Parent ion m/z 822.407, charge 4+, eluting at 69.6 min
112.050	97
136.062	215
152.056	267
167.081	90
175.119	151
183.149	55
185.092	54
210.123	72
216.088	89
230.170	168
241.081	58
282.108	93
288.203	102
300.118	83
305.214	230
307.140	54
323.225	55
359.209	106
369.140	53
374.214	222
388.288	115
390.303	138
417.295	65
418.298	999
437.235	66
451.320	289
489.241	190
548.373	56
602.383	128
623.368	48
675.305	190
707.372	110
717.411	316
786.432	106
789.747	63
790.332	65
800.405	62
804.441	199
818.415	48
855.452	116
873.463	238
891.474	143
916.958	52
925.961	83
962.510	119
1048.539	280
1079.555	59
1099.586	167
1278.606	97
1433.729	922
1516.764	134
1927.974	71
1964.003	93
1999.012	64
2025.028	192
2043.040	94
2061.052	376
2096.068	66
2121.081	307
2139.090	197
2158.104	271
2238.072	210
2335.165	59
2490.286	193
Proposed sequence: (+304.21)-LPSDSSAS(+79.97)PPLSQTTPNK(+304.21)DADDQAR
Assignment confidence: 99%
Could also be: none found
Calculated mass: 3285.6011 Da; Share of listed intensity explained: 58%; Cleavages seen: 17 of 24; Organism: Mus musculus
Identified fragments:
167.081 → int(PS-H2O)
175.119 → y(1)
185.092 → int(PS)
282.108 → int(PSD-H2O)
300.118 → int(PSD)
305.214 → tag ion
374.214 → y(3)
390.303 → a(1)
418.298 → b(1)
489.241 → y(4)
602.383 → b(3)
675.305 → y(6)
717.411 → b(4)
786.432 → b(5)-H2O
790.332 → y(7)
804.441 → b(5)
818.415 → y(12)++
873.463 → b(6)-H2O
891.474 → b(6)
916.958 → y(14)-H2O++
925.961 → y(14)++
962.510 → b(7)
1079.555 → y(17)++
1433.729 → y(10)
1516.764 → y(11)-H2O
1964.003 → y(15)
2043.040 → y(16)-H2O
2061.052 → y(16)
2158.104 → y(17)

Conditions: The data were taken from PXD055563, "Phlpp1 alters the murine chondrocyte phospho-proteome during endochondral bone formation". Sample source (organism): Mus musculus. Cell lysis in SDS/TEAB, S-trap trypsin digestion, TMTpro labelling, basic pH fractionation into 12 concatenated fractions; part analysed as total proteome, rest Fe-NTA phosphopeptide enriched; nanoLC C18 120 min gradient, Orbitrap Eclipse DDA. Conditions of this sample: material: chondrocytes; extract: phosphopeptide enriched (Fe-NTA); fraction: 06. Digestion of the proteins employed trypsin.